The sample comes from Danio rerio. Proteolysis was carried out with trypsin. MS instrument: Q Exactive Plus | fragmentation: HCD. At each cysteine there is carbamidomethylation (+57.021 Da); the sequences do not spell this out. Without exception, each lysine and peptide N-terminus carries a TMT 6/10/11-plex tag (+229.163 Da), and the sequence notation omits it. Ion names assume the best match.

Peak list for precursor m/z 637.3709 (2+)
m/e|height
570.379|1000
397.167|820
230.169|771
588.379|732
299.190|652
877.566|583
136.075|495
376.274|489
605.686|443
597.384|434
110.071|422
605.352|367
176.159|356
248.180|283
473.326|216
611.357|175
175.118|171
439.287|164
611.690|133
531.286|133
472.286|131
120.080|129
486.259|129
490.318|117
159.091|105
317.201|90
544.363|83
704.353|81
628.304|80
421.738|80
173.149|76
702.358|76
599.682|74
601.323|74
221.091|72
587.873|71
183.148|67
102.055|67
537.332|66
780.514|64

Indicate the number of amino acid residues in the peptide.
Residue count: 7.

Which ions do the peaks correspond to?
tag ion at 230.169, y1 at 376.274, b1 at 397.167, y6++ at 439.287, y2 at 473.326, y3 at 570.379, prec-H3PO4++ at 588.379, b4 at 704.353, y5 at 780.514, y6 at 877.566

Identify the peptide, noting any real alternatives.
S(+79.97)PPIPPK
Probability: 95%
Other contenders: nothing close

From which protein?
Phosphatase and actin regulator 4A (phactr4a, F1QIC4), residues 350 to 356; the same sequence is also encoded elsewhere (other genes: 3).